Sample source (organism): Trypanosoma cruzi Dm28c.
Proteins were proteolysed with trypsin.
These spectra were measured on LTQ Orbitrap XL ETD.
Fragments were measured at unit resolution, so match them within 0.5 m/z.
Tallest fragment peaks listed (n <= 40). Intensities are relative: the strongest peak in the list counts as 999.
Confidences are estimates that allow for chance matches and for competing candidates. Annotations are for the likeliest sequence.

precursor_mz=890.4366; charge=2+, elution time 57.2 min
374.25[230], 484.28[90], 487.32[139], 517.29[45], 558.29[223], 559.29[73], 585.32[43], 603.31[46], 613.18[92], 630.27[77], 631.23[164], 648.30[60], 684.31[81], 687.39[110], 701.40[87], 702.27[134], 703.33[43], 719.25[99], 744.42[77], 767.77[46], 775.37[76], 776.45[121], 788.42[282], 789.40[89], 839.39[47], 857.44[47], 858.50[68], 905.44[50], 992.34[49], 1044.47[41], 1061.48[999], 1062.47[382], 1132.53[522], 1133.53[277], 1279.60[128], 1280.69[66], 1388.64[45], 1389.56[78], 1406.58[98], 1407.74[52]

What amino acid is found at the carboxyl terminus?
Arginine, symbol R.

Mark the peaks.
y3 +AQR at 374.25, y4 +I at 487.32, y5 +A at 558.29, y6 +E at 687.39, y7 +T at 788.42, y9 +WS at 1061.48, y10 +A at 1132.53, y11 +F at 1279.60, y14^2+ +TGN at 776.45, b6 at 648.30, b7 +A at 719.25, b8 +W at 905.44, b9 +S at 992.34, b13 at 1406.58, y8-H2O at 857.44, y8-NH3 at 858.50, y9-NH3 at 1044.47, b5-NH3 at 484.28, b6-H2O at 630.27, b6-NH3 at 631.23, b7-H2O at 701.40, b7-NH3 at 702.27, b13-H2O at 1388.64, b13-NH3 at 1389.56, y5 isotope at 559.29, b7-NH3 isotope at 703.33, y7 isotope at 789.40, y9 isotope at 1062.47, y10 isotope at 1133.53, y11 isotope at 1280.69, b13 isotope at 1407.74

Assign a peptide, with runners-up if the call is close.
LDTGNFAWSTEAIAQR
ID confidence: 99%

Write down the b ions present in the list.
b6, b7, b8, b9 and b13.

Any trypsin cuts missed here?
No, none.

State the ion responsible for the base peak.
The identity of the m/z 1061.48 peak is y9: the last 9 residues (WSTEAIAQR), charge 1+.